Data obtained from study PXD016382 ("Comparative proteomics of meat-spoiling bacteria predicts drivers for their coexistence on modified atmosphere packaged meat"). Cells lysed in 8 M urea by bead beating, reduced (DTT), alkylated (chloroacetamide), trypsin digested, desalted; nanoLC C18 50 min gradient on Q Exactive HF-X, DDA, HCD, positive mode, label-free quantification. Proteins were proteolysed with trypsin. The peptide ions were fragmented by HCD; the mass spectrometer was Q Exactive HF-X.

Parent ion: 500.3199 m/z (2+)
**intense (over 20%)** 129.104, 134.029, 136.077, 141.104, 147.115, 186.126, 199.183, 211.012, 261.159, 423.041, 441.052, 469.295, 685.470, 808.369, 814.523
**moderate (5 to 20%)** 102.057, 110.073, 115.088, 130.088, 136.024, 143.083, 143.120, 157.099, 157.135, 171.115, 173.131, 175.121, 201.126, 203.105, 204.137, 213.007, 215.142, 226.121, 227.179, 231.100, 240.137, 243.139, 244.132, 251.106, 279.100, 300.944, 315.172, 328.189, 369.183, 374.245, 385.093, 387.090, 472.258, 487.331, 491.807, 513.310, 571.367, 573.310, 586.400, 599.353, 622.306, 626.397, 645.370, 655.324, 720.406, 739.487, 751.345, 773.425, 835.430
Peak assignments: 147.115 is y1 | 374.245 is y3 | 586.400 is y5 | 685.470 is y6 | 315.172 is b3 | 626.397 is b6 | 129.104 is y1-H2O | 130.088 is y1-NH3 | 491.807 is precursor-NH3(2+)
Assignment: INSVLVNLK [0.75]; or INSVLVLNK [0.10]; or anything else [0.15]
The peaks leave doubt about the order of one residue pair.
Neutral mass: 998.625 Da